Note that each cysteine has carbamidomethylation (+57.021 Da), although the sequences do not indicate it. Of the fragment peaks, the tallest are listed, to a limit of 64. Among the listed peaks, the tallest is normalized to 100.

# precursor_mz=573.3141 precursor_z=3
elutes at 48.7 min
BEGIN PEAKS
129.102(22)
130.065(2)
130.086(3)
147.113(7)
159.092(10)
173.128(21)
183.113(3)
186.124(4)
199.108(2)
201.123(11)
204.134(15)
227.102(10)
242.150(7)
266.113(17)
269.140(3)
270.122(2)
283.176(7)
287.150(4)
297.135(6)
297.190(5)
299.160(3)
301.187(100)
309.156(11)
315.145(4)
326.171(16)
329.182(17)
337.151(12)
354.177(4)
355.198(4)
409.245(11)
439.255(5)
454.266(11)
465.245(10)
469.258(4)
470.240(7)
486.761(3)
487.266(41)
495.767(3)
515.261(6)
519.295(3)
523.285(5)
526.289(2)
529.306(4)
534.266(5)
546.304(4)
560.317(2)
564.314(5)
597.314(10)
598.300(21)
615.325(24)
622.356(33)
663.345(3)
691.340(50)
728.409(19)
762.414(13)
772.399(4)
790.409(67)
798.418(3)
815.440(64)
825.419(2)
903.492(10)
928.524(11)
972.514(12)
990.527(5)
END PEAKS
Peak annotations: 147.113 is y1+ +K, 204.134 is y2+ +G, 301.187 is y3+ +P, 487.266 is y4+ +W, 615.325 is y5+ +Q, 728.409 is y6+ +I, 815.440 is y7+ +S, 928.524 is y8+ +L, 266.113 is b3+ +(pyro)-QGP, 337.151 is b4+ +A, 465.245 is b5+ +K, 691.340 is b7+ +PE, 790.409 is b8+ +V, 903.492 is b9+ +L, 990.527 is b10+ +S, 495.767 is b10++, 129.102 is y1-H2O+, 130.086 is y1-NH3+, 186.124 is y2-H2O+, 283.176 is y3-H2O+, 469.258 is y4-H2O+, 470.240 is y4-NH3+, 598.300 is y5-NH3+, 798.418 is y7-NH3+, 772.399 is b8-H2O+, 972.514 is b10-H2O+, 486.761 is b10-H2O++, 309.156 is a4+, 663.345 is a7+, 762.414 is a8+, 173.128 is internal LS-CO, 183.113 is internal LS-H2O, 199.108 is internal PE-CO, 201.123 is internal LS, 227.102 is internal PE, 242.150 is internal IQ, 287.150 is internal QW-CO, 297.190 is internal PAK, 315.145 is internal QW, 326.171 is internal PEV, 329.182 is internal SIQ, 355.198 is internal KPE, 439.255 is internal PEVL, 454.266 is internal KPEV, 515.261 is internal SIQW, 523.285 is internal PAKPE, 526.289 is internal PEVLS, 622.356 is internal PAKPEV, 159.092 is immonium W
Proposed peptide: (pyro)-QGPAKPEVLSIQWPGK
Conf.: 99%
Formula: C80H124N20O22
Precursor mass error: +0.3 ppm
Taxon: Homo sapiens
Measured neutral mass: 1716.920 Da

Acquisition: The origin of the sample is Homo sapiens. The sample was digested using trypsin. MS/MS fragmentation: HCD.